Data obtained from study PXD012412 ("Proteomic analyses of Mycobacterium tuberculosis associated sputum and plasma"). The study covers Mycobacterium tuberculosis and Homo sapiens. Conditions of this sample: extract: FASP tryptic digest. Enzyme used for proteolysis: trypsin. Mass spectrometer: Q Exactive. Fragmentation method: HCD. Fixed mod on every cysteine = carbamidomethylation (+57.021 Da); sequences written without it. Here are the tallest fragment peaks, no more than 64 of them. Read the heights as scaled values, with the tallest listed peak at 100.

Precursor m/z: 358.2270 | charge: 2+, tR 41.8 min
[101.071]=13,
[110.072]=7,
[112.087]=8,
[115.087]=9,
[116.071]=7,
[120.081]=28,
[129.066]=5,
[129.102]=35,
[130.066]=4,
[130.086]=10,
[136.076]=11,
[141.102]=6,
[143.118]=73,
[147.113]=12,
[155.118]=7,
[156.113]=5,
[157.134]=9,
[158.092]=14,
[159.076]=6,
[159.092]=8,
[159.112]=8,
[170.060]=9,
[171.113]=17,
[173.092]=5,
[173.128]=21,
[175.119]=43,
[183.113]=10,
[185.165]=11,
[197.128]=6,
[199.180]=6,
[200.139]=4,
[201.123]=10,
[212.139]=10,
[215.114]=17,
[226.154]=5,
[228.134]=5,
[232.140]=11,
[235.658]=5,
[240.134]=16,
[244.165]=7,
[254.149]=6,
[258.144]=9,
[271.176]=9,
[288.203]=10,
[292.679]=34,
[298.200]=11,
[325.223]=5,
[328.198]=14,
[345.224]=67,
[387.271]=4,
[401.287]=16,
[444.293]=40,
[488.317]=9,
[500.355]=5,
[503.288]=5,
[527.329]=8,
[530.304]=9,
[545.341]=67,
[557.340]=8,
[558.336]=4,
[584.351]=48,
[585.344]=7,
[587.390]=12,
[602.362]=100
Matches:
1. LGVTGLR (uncertain, 55%)
2. VATVLGR (outside chance, 10%)
3. none of these (outside chance, 35%)
The evidence is split between these peptides.
Marked peaks for the leading candidate: 175.119 is y1 +R | 288.203 is y2 +L | 345.224 is y3 +G | 545.341 is y5 +VT | 602.362 is y6 +G | 171.113 is b2 +LG | 158.092 is y1-NH3 | 271.176 is y2-NH3 | 328.198 is y3-NH3 | 527.329 is y5-H2O | 584.351 is y6-H2O | 292.679 is y6-H2O++ | 143.118 is a2 | 159.076 is internal-TG | 173.128 is internal-VT-CO | 183.113 is internal-VT-H2O | 201.123 is internal-VT | 240.134 is internal-GVT-H2O | 258.144 is internal-GVT | 112.087 is imm(R-NH3)